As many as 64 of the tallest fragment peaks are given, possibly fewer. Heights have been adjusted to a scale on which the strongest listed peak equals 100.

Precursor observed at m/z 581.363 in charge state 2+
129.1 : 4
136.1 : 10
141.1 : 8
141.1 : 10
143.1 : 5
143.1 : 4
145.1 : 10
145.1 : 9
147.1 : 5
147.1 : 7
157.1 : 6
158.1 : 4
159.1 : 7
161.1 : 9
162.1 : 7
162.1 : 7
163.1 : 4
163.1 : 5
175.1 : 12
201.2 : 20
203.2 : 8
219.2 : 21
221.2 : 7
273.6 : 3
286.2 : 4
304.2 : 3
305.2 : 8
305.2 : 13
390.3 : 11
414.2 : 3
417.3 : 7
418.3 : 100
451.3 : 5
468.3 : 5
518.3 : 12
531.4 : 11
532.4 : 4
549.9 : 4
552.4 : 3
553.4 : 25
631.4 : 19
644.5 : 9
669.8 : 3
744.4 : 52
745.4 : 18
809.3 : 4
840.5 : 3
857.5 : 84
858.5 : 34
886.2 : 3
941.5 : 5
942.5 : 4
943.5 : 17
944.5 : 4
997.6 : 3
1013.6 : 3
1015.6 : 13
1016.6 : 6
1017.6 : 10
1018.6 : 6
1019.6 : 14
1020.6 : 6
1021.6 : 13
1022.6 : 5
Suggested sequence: [iTRAQ8plex]-IP[Oxidation]LTEIR (confidence 75%); [iTRAQ8plex]-IP[Oxidation]LTIER (confidence 20%)
Two adjacent residues could be the other way round.
Observed mass: 1160.711 Da
Peak assignments, taking the likeliest candidate: y1-H2O 157.1 | y1 175.1 | a1 390.3 | y3 417.3 | b1 418.3 | y4 518.3 | b2 531.4 | b2 13C 532.4 | y5 631.4 | b3 644.5 | y6 744.4

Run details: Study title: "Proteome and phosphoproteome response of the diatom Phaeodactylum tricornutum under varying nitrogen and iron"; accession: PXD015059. Organism of origin: Phaeodactylum tricornutum. Sample conditions: material: cells; fraction: fraction 4. The instrument in this experiment was LTQ Orbitrap Velos. Fragment masses are of low resolution, good to about 0.5 m/z.